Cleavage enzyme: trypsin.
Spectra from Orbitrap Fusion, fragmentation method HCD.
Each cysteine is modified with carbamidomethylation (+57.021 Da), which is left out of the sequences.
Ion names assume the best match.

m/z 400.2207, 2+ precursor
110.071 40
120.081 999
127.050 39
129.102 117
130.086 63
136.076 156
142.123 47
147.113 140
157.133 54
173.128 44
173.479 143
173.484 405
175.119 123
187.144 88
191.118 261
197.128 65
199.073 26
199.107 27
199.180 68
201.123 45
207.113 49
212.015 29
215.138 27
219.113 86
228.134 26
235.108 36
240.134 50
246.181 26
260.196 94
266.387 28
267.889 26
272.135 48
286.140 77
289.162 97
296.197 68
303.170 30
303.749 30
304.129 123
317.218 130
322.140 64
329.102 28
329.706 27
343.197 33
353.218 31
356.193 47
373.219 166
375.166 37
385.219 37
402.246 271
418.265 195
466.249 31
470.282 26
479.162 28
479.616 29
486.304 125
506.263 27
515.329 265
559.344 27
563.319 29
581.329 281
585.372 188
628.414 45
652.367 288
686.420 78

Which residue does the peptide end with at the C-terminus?
K = lysine.

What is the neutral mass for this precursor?
Mass (neutral) 798.427 Da, computed as (m/z − 1.00728) × 2.

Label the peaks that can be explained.
147.11: y1
260.20: y2
317.22: y3
418.27: y4
581.33: y5
652.37: y6
219.11: b2
129.10: y1-H2O
130.09: y1-NH3
201.12: y4-NH3^2+
563.32: y5-H2O
191.12: a2
207.11: AY-CO internal
235.11: AY internal
304.13: YTG-H2O internal
322.14: YTG internal
120.08: immonium F
136.08: immonium Y

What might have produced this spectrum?
FAYTGLK [firm, 99%]

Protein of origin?
YchJ-like middle NTF2-like domain-containing protein (CHLRE_16g683081v5, A0A2K3CU22), residues 81 to 87.